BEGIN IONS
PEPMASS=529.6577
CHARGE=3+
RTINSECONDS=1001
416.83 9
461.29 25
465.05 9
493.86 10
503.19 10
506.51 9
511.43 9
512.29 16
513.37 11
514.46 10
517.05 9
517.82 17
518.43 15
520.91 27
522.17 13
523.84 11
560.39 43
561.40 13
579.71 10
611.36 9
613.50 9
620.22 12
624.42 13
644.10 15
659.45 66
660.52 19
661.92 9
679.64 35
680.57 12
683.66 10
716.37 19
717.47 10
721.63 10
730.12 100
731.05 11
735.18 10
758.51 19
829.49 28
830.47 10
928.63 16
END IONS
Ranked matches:
1. KTSNIGDIVVVSVKK: near certain
Error: +6.9 ppm | Matched intensity: 58% | Bond coverage: 8 of 14 | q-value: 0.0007 | Protein match: Large ribosomal subunit protein uL14 (rplN, Q4AAF0)
Explained peaks: 461.29 [y4], 465.05 [b9++], 493.86 [y9++], 523.84 [precursor-H2O+++], 560.39 [y5], 561.40 [y5 13C], 659.45 [y6], 660.52 [y6 13C], 679.64 [y13++], 716.37 [b7], 717.47 [b7 13C], 730.12 [y14++], 758.51 [y7], 829.49 [b8], 830.47 [b8 13C]

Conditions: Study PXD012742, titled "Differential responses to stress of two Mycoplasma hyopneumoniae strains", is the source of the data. Species in the dataset: Mesomycoplasma hyopneumoniae J and Mesomycoplasma hyopneumoniae 7448. Recorded for this sample: strain: 7448; treatment: control (no stress). The protease used was trypsin. The measurements used LTQ Orbitrap Elite as the mass spectrometer and CID for fragmentation. Fragments were measured at unit resolution, so match them within 0.5 m/z.